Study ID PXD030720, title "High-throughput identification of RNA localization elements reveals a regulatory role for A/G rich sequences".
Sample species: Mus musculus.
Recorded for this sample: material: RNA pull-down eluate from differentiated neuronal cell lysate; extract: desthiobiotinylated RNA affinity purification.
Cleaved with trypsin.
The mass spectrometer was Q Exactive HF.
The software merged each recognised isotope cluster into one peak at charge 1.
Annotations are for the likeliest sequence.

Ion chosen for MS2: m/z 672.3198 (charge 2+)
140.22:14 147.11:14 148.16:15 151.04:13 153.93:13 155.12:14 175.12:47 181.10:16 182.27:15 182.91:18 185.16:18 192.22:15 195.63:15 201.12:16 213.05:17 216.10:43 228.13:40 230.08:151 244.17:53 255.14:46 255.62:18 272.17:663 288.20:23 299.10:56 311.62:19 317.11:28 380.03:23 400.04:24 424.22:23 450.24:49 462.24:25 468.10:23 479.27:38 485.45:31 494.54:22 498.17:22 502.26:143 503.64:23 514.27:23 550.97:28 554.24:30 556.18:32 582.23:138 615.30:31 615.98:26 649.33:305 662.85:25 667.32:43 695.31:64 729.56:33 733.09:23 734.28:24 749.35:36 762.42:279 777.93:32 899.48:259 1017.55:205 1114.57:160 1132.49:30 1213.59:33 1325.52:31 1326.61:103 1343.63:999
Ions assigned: y1 (175.12), y2 (272.17), y4 (502.26), y5 (649.33), y6 (762.42), y7 (899.48), y7++ (450.24), y8++ (514.27), y9 (1114.57), y10++ (615.30), b2 (230.08), b3 (317.11), b5 (582.23), b6 (695.31), y2-NH3 (255.14), b2-NH3 (213.05), b3-H2O (299.10), a6 (667.32), precursor (1343.63), internal-SQ (216.10)
Best match: NDSQHLFTEPR
Probability: 99%
Close rivals: none close
Mods: none
Formula: C57H86N18O20
Share of listed intensity explained: 73%
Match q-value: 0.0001
Organism: Mus musculus
Neutral mass: 1342.625 Da